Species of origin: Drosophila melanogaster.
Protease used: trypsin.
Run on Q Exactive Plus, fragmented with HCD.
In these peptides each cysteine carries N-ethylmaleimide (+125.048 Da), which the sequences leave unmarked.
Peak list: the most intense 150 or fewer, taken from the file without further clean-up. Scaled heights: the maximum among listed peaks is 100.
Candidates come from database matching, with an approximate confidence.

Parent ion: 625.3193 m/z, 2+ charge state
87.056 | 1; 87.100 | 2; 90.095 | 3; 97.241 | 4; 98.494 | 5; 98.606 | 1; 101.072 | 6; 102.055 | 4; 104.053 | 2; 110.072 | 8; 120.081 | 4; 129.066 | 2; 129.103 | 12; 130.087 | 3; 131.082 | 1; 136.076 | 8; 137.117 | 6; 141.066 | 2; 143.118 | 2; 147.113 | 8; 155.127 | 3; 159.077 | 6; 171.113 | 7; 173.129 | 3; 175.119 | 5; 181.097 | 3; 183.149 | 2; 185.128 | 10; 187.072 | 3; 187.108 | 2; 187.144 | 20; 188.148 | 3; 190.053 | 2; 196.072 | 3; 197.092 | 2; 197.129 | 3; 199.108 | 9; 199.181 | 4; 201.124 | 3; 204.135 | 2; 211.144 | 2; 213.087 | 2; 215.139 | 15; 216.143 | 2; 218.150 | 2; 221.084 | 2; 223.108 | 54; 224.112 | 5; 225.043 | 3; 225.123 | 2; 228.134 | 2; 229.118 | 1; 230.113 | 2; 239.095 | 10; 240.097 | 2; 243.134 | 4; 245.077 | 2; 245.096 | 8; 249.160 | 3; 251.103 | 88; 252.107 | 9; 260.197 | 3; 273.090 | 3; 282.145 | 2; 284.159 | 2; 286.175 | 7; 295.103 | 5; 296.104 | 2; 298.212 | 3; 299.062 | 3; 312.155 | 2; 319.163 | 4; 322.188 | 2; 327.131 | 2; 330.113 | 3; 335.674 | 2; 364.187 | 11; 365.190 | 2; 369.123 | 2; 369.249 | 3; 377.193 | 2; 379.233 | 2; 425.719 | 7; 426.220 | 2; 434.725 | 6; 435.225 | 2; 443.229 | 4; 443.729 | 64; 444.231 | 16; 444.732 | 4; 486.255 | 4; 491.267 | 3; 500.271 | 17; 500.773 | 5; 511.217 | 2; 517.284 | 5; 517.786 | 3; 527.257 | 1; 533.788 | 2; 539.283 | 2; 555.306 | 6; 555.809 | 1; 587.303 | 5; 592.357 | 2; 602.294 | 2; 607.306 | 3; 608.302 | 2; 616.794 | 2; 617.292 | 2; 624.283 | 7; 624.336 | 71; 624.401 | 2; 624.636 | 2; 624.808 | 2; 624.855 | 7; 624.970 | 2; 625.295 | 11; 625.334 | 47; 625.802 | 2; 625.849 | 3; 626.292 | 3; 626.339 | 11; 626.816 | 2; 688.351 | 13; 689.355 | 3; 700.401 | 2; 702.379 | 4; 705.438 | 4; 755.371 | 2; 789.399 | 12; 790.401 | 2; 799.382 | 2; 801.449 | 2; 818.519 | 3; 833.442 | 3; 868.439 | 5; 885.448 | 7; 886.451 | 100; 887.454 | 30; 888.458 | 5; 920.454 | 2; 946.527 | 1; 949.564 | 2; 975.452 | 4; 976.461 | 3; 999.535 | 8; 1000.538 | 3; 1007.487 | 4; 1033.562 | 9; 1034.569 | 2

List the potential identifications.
{"SYLPTTTAETR[Label:13C(6)15N(4)]": "near certain, 99%"}

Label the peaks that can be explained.
y8: 886.451
b2: 251.103
y8++: 443.729
a2: 223.108
y8 isotope: 887.454
y9++: 500.271
y8++ isotope: 444.231
y6: 688.351
y7: 789.399
b3: 364.187
y1: 185.128
b2 isotope: 252.107
int PT: 199.108
immonium Y: 136.076
y9: 999.535
int PT-CO: 171.113
y2: 286.175
y8-H2O++: 434.725
y9++ isotope: 500.773
y8 2nd isotope: 888.458
y5: 587.303
a2 isotope: 224.112
y8-H2O: 868.439
immonium E: 102.055
y8++ 2nd isotope: 444.732
y4: 486.255
b4-H2O: 443.229
y6 isotope: 689.355
y9-H2O++: 491.267
y9 isotope: 1000.538
int PT-H2O: 181.097
y7 isotope: 790.401
int LP: 211.144
b3 isotope: 365.190
int LP-CO: 183.149
y6-H2O++: 335.674
y8-H2O++ isotope: 435.225

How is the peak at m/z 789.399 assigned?
The signal at m/z 789.399 corresponds to y7, namely the last 7 residues (TTTAETR), charge 1+.

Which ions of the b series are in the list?
b2 and b3.

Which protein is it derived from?
Uncharacterized protein, isoform D (Dmel\CG8478, E1JIH4), residues 288 to 298 (shared; other genes: 1).

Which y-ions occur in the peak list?
y1, y2, y4, y5, y6, y7, y8 and y9.